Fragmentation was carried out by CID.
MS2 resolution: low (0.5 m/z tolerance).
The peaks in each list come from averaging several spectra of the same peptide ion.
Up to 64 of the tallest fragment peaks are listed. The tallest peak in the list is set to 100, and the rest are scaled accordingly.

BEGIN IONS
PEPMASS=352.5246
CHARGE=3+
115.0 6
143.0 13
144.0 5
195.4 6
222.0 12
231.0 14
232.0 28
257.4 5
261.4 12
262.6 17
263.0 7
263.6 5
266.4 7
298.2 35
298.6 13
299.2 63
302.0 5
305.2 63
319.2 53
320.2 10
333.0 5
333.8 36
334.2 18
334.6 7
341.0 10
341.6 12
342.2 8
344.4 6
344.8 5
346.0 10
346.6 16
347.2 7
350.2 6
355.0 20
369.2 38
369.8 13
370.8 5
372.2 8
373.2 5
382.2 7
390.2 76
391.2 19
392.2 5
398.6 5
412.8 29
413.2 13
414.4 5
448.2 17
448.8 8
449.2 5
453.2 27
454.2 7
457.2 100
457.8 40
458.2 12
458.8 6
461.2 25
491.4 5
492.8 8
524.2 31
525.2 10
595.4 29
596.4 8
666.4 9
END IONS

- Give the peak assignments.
  115.0 a2; 143.0 b2; 232.0 y2; 262.6 b7^2; 298.2 b8^2; 319.2 y3; 333.8 b9^2; 346.6 p-H2O^3; 369.2 b10^2; 372.2 y4-H2O; 382.2 b5; 390.2 y4; 391.2 y4 M+1; 412.8 b11^2; 453.2 b6; 454.2 b6 M+1; 457.2 y11^2; 461.2 y5; 492.8 y12^2; 524.2 b7; 525.2 b7 M+1; 595.4 b8; 596.4 b8 M+1; 666.4 b9

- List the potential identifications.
  AAPAAAAAAASGR - 0.99

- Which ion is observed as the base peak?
  m/z: 457.2 | Ion: y11^2 | Description: the last 11 residues (PAAAAAAASGR), charge 2+

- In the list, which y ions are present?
  y2, y3, y4, y5, y11 and y12.

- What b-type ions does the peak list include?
  b2, b5, b6, b7, b8, b9, b10 and b11.